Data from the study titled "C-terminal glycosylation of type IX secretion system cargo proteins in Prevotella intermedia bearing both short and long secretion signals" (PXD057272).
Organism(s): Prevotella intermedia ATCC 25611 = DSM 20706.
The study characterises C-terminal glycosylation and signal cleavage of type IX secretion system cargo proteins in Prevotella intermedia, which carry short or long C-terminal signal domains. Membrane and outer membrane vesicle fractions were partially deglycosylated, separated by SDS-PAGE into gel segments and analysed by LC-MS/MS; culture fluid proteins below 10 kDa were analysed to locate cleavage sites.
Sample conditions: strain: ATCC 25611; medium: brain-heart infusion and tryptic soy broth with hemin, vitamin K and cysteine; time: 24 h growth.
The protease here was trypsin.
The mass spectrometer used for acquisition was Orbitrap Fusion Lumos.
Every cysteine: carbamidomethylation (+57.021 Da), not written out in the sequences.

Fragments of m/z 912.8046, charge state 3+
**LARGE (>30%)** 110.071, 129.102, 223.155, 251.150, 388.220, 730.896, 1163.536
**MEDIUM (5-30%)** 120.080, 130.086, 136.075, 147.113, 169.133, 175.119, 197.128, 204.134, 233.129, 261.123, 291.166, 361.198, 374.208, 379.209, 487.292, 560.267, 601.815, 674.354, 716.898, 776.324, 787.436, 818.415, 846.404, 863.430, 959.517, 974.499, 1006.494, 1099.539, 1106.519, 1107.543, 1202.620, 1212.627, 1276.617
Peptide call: HLQLCGHKPYLLIGGATGM[Oxidation]IGDPSGK - 99%
Intensity explained: 82%; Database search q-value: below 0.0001; From protein: Tyrosine--tRNA ligase (tyrS, A0A2D3LHY2); Position in protein: 56-81; Protein's organism: Prevotella intermedia; Residues whose order the peaks leave open: H1-L2, L4-H7, P9-L11, G15-I20, G21-D22
Matched peaks:
110.071	imm H
129.102	y1-18
130.086	y1-17
136.075	imm Y
147.113	y1
204.134	y2
223.155	a2
233.129	internal PY-28
251.150	b2
261.123	internal PY
291.166	y3
361.198	b3-18
374.208	internal PYL
379.209	b3
388.220	y4
487.292	internal PYLL
560.267	y6
674.354	b11(2+)
730.896	b12(2+)
787.436	b13(2+)
818.415	a7
846.404	b7
974.499	b8
1099.539	y13-64
1106.519	y12
1163.536	y13
1212.627	y14-64
1276.617	y14